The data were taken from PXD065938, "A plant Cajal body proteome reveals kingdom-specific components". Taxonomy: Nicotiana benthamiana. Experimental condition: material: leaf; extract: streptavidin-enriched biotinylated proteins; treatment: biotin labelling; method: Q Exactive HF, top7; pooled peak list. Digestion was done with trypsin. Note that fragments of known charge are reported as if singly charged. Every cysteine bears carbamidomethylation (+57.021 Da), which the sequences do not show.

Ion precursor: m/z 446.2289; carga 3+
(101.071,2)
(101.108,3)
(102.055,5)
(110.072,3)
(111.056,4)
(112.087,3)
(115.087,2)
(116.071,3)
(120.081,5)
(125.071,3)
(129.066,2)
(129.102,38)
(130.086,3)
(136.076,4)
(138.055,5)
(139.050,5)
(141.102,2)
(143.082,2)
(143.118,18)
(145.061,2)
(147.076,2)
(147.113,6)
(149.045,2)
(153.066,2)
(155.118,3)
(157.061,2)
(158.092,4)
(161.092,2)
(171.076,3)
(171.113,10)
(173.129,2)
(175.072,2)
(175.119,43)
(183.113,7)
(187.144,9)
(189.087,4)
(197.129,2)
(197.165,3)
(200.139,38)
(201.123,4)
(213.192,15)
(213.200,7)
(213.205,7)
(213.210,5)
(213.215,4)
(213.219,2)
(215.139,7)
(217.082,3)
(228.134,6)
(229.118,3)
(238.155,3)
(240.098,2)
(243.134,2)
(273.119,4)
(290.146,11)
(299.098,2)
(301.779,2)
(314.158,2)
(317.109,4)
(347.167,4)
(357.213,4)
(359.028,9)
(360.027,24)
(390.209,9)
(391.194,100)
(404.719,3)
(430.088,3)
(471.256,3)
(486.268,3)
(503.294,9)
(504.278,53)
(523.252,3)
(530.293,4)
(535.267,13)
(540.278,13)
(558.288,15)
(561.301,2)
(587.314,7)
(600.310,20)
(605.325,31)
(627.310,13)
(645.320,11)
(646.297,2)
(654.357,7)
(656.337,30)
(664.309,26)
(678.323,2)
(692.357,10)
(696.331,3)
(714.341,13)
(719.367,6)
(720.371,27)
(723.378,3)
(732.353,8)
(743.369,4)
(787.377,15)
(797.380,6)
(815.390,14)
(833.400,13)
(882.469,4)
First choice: KLDGGSSSTLTN[Deamidated]R
Reliability: firm
Modified residues: deamidation on N12; Elemental formula: C53H93N17O23; Share of listed intensity explained: 48%; Bond coverage: 9 of 12; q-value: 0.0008; Neutral mass: 1335.665 Da; Residues the ladder does not order: K1-D3
Identified fragments: 175.12 = y1+ +R, 290.15 = y2+ +N[Deamidated], 391.19 = y3+ +T, 504.28 = y4+ +L, 605.33 = y5+ +T, 692.36 = y6+ +S, 357.21 = b3+ +KLD, 471.26 = b5+ +GG, 558.29 = b6+ +S, 645.32 = b7+ +S, 732.35 = b8+ +S, 833.40 = b9+ +T, 158.09 = y1-NH3+, 273.12 = y2-NH3+, 486.27 = y4-H2O+, 587.31 = y5-H2O+, 540.28 = b6-H2O+, 627.31 = b7-H2O+, 314.16 = b7-H2O++, 714.34 = b8-H2O+, 815.39 = b9-H2O+, 101.11 = a1+, 530.29 = a6+, 145.06 = GS internal, 147.08 = SS-CO internal, 157.06 = SS-H2O internal, 161.09 = ST-CO internal, 171.08 = ST-H2O internal, 175.07 = SS internal, 187.14 = TL-CO internal, 189.09 = ST internal, 197.13 = TL-H2O internal, 201.12 = LD-CO internal, 215.14 = TL internal, 217.08 = TN[Deamidated] internal, 229.12 = LD internal, 317.11 = DGGS internal, 112.09 = immonium R-NH3